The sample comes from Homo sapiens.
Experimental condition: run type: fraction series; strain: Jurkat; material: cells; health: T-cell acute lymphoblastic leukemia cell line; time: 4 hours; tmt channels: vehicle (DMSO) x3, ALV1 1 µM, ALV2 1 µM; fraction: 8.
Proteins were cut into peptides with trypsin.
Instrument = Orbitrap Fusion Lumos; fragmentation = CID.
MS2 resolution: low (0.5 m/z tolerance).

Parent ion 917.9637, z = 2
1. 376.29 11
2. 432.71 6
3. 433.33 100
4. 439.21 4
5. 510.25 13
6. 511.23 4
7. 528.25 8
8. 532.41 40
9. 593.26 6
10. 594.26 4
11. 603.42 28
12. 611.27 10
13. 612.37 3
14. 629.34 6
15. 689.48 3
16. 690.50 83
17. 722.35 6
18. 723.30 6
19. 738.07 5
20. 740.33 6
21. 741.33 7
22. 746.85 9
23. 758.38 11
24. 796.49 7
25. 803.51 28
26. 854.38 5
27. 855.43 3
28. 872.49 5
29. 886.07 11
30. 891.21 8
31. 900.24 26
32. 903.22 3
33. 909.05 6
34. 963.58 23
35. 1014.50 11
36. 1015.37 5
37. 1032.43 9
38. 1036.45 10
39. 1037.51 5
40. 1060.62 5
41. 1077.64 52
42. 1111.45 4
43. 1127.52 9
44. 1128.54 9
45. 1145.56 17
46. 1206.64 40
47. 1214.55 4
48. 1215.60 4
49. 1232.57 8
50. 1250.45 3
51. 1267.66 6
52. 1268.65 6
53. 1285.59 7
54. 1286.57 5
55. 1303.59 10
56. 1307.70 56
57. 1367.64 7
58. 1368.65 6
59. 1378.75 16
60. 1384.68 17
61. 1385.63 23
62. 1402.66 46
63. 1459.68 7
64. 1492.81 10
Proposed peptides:
1. ENVNATENC[+57.0215]ISAVGK[+229.1629] (99%)
Formula: C72[13C]4H128N21[15N]O28S
Theoretical neutral mass: 1833.9094 Da
Mass error: +1.9 ppm
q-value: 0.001
Protein's organism: Homo sapiens
Ion assignments: 376.29 (y1); 433.33 (y2); 439.21 (b4-H2O); 510.25 (b5-H2O); 528.25 (b5); 532.41 (y3); 603.42 (y4); 611.27 (b6-H2O); 629.34 (b6); 690.50 (y5); 740.33 (b7-H2O); 741.33 (b7-NH3); 746.85 (y12 2+); 758.38 (b7); 796.49 (y13 2+); 803.51 (y6); 854.38 (b8-H2O); 872.49 (b8); 909.05 (precursor-H2O 2+); 963.58 (y7); 1014.50 (b9-H2O); 1032.43 (b9); 1060.62 (y8-NH3); 1077.64 (y8); 1127.52 (b10-H2O); 1128.54 (b10-NH3); 1145.56 (b10); 1206.64 (y9); 1214.55 (b11-H2O); 1232.57 (b11); 1285.59 (b12-H2O); 1303.59 (b12); 1307.70 (y10); 1378.75 (y11); 1384.68 (b13-H2O); 1385.63 (b13-NH3); 1402.66 (b13); 1459.68 (b14); 1492.81 (y12)